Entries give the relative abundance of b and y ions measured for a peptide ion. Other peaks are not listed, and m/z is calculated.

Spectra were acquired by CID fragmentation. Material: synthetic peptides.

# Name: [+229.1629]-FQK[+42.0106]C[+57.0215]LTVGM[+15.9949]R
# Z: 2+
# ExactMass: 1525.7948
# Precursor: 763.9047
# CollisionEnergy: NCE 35
peak | M/Z | Intensity | assignment
1 | 322.154 | 30 | y_2
2 | 346.692 | 50 | y_6^2+
3 | 377.239 | 619 | b_1
4 | 379.176 | 210 | y_3
5 | 474.762 | 30 | b_5^2+
6 | 478.244 | 140 | y_4
7 | 505.297 | 549 | b_2
8 | 525.286 | 210 | b_6^2+
9 | 574.820 | 30 | b_7^2+
10 | 575.789 | 50 | y_9^2+
11 | 579.292 | 250 | y_5
12 | 603.331 | 150 | b_8^2+
13 | 675.403 | 689 | b_3
14 | 676.849 | 180 | b_9^2+
15 | 692.376 | 200 | y_6
16 | 835.433 | 380 | b_4
17 | 852.407 | 310 | y_7
18 | 948.517 | 629 | b_5
19 | 1022.512 | 330 | y_8
20 | 1049.565 | 799 | b_6
21 | 1148.634 | 999 | b_7
22 | 1150.571 | 629 | y_9
23 | 1205.655 | 290 | b_8
24 | 1352.690 | 230 | b_9
//

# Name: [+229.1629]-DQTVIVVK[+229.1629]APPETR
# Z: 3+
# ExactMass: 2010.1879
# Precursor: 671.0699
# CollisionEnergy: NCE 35
peak | M/Z | Intensity | assignment
1 | 276.167 | 260 | y_2
2 | 345.197 | 70 | b_1
3 | 473.256 | 90 | b_2
4 | 502.262 | 30 | y_4
5 | 514.309 | 60 | y_7^2+
6 | 563.843 | 60 | y_8^2+
7 | 574.303 | 90 | b_3
8 | 599.315 | 220 | y_5
9 | 613.377 | 90 | y_9^2+
10 | 673.372 | 50 | b_4
11 | 706.948 | 689 | b_9^2+
12 | 719.453 | 50 | y_11^2+
13 | 755.474 | 30 | b_10^2+
14 | 769.977 | 60 | y_12^2+
15 | 786.456 | 160 | b_5
16 | 804.000 | 20 | b_11^2+
17 | 834.006 | 130 | y_13^2+
18 | 868.522 | 999 | b_12^2+
19 | 885.524 | 120 | b_6
20 | 919.045 | 80 | b_13^2+
21 | 984.593 | 80 | b_7
22 | 1027.610 | 50 | y_7
23 | 1126.678 | 40 | y_8
24 | 1225.747 | 20 | y_9
25 | 1338.831 | 10 | y_10
26 | 1412.888 | 30 | b_9
//

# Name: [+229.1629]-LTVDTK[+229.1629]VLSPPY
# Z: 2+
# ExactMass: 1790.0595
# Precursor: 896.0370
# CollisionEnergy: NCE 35
peak | M/Z | Intensity | assignment
1 | 279.134 | 70 | y_2
2 | 343.254 | 120 | b_1
3 | 376.187 | 380 | y_3
4 | 444.302 | 40 | b_2
5 | 463.219 | 50 | y_4
6 | 516.818 | 20 | y_7^2+
7 | 543.370 | 60 | b_3
8 | 558.855 | 180 | b_6^2+
9 | 567.342 | 20 | y_8^2+
10 | 608.389 | 270 | b_7^2+
11 | 624.855 | 280 | y_9^2+
12 | 658.397 | 340 | b_4
13 | 664.931 | 529 | b_8^2+
14 | 674.390 | 40 | y_10^2+
15 | 675.371 | 20 | y_6
16 | 708.447 | 999 | b_9^2+
17 | 724.914 | 70 | y_11^2+
18 | 756.974 | 110 | b_10^2+
19 | 759.445 | 80 | b_5
20 | 805.500 | 60 | b_11^2+
21 | 1032.629 | 20 | y_7
22 | 1116.703 | 60 | b_6
23 | 1133.677 | 130 | y_8
24 | 1215.771 | 70 | b_7
25 | 1248.704 | 80 | y_9
26 | 1328.855 | 160 | b_8
27 | 1415.887 | 460 | b_9
28 | 1448.820 | 40 | y_11
//

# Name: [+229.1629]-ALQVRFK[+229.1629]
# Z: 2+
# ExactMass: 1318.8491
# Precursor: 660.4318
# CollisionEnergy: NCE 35
peak | M/Z | Intensity | assignment
1 | 301.207 | 599 | b_1
2 | 376.276 | 999 | y_1
3 | 389.760 | 40 | y_4^2+
4 | 399.263 | 220 | b_5^2+
5 | 414.291 | 400 | b_2
6 | 453.790 | 160 | y_5^2+
7 | 472.798 | 160 | b_6^2+
8 | 510.332 | 360 | y_6^2+
9 | 523.344 | 719 | y_2
10 | 542.350 | 679 | b_3
11 | 641.418 | 719 | b_4
12 | 679.445 | 280 | y_3
13 | 778.514 | 300 | y_4
14 | 797.519 | 500 | b_5
15 | 906.572 | 420 | y_5
16 | 944.588 | 380 | b_6
17 | 1019.656 | 619 | y_6
//

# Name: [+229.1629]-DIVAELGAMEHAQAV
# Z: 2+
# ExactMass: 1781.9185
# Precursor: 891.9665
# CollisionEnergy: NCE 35
peak | M/Z | Intensity | assignment
1 | 345.197 | 60 | b_1
2 | 458.281 | 60 | b_2
3 | 525.278 | 40 | y_5
4 | 557.350 | 80 | b_3
5 | 628.387 | 70 | b_4
6 | 654.321 | 20 | y_6
7 | 698.361 | 519 | b_11^2+
8 | 719.872 | 50 | y_14^2+
9 | 733.879 | 250 | b_12^2+
10 | 757.429 | 180 | b_5
11 | 785.361 | 40 | y_7
12 | 797.908 | 999 | b_13^2+
13 | 833.427 | 849 | b_14^2+
14 | 856.398 | 20 | y_8
15 | 870.513 | 120 | b_6
16 | 913.420 | 40 | y_9
17 | 927.535 | 80 | b_7
18 | 998.572 | 180 | b_8
19 | 1026.504 | 40 | y_10
20 | 1129.612 | 100 | b_9
21 | 1155.546 | 20 | y_11
22 | 1226.583 | 40 | y_12
23 | 1258.655 | 260 | b_10
24 | 1325.652 | 20 | y_13
25 | 1395.714 | 20 | b_11
26 | 1438.736 | 10 | y_14
27 | 1466.751 | 20 | b_12
//

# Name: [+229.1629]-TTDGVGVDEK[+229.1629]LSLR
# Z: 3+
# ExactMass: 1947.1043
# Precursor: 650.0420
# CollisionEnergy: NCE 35
peak | M/Z | Intensity | assignment
1 | 288.203 | 20 | y_2
2 | 331.218 | 50 | b_1
3 | 375.235 | 40 | y_3
4 | 423.292 | 240 | y_5^2+
5 | 432.266 | 30 | b_2
6 | 488.319 | 999 | y_4
7 | 545.327 | 70 | y_7^2+
8 | 547.292 | 779 | b_3
9 | 594.861 | 30 | y_8^2+
10 | 604.314 | 100 | b_4
11 | 623.372 | 110 | y_9^2+
12 | 672.906 | 30 | y_10^2+
13 | 701.417 | 989 | y_11^2+
14 | 703.382 | 110 | b_5
15 | 730.904 | 170 | b_10^2+
16 | 758.930 | 50 | y_12^2+
17 | 760.404 | 120 | b_6
18 | 787.445 | 190 | b_11^2+
19 | 809.454 | 180 | y_13^2+
20 | 830.962 | 180 | b_12^2+
21 | 845.577 | 20 | y_5
22 | 859.472 | 160 | b_7
23 | 887.504 | 380 | b_13^2+
24 | 974.499 | 400 | b_8
25 | 1089.646 | 30 | y_7
26 | 1103.542 | 50 | b_9
27 | 1245.736 | 50 | y_9
//

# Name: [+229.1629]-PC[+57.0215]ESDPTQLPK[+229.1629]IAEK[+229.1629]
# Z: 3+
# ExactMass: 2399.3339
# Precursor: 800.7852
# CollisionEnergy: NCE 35
peak | M/Z | Intensity | assignment
1 | 327.223 | 20 | b_1
2 | 376.276 | 90 | y_1
3 | 487.254 | 40 | b_2
4 | 505.318 | 50 | y_2
5 | 523.852 | 10 | y_5^2+
6 | 572.379 | 430 | y_6^2+
7 | 576.355 | 120 | y_3
8 | 616.296 | 80 | b_3
9 | 628.921 | 180 | y_7^2+
10 | 689.440 | 90 | y_4
11 | 692.950 | 60 | y_8^2+
12 | 703.328 | 50 | b_4
13 | 743.474 | 30 | y_9^2+
14 | 792.000 | 490 | y_10^2+
15 | 818.355 | 999 | b_5
16 | 849.514 | 20 | y_11^2+
17 | 856.458 | 150 | b_11^2+
18 | 893.030 | 80 | y_12^2+
19 | 913.000 | 120 | b_12^2+
20 | 915.408 | 10 | b_6
21 | 948.519 | 80 | b_13^2+
22 | 957.551 | 30 | y_13^2+
23 | 1013.040 | 130 | b_14^2+
24 | 1016.456 | 30 | b_7
25 | 1037.566 | 20 | y_14^2+
26 | 1046.697 | 20 | y_5
27 | 1143.750 | 280 | y_6
28 | 1144.514 | 230 | b_8
29 | 1256.834 | 40 | y_7
30 | 1257.598 | 150 | b_9
31 | 1354.651 | 10 | b_10
32 | 1582.993 | 30 | y_10
//

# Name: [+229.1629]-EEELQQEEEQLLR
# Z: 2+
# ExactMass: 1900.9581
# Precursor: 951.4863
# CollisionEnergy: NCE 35
peak | M/Z | Intensity | assignment
1 | 288.203 | 60 | y_2
2 | 359.213 | 270 | b_1
3 | 401.287 | 60 | y_3
4 | 488.255 | 509 | b_2
5 | 529.346 | 410 | y_4
6 | 617.298 | 999 | b_3
7 | 658.388 | 539 | y_5
8 | 707.862 | 20 | y_11^2+
9 | 730.382 | 749 | b_4
10 | 772.384 | 20 | y_12^2+
11 | 787.431 | 629 | y_6
12 | 858.441 | 939 | b_5
13 | 916.473 | 340 | y_7
14 | 986.499 | 539 | b_6
15 | 1044.532 | 390 | y_8
16 | 1115.542 | 649 | b_7
17 | 1172.591 | 400 | y_9
18 | 1244.584 | 490 | b_8
19 | 1285.675 | 629 | y_10
20 | 1373.627 | 490 | b_9
21 | 1414.717 | 420 | y_11
22 | 1501.686 | 200 | b_10
23 | 1543.760 | 270 | y_12
24 | 1614.770 | 150 | b_11
25 | 1727.854 | 220 | b_12
//